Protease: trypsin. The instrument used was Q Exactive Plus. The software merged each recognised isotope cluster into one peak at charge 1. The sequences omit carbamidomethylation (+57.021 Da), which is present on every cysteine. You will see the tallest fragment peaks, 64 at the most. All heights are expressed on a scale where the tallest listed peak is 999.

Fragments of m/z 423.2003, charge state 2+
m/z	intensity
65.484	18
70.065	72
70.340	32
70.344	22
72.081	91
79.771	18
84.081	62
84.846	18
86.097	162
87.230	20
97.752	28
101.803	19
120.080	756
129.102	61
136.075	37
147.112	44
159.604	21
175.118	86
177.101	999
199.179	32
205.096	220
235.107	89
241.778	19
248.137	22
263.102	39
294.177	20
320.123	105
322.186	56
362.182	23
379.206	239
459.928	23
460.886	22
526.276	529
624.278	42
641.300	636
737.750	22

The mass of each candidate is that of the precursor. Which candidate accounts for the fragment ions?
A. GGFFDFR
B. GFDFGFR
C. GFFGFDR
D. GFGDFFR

GFDFGFR, listed as B.

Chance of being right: 0.99
Identified fragments: y1 = 175.12, y2 = 322.19, y3 = 379.21, y4 = 526.28, y5 = 641.30, b2 = 205.10, b3 = 320.12, y3-NH3 = 362.18, y5-NH3 = 624.28, a2 = 177.10, internal-FD-CO = 235.11, internal-FD = 263.10, immonium F = 120.08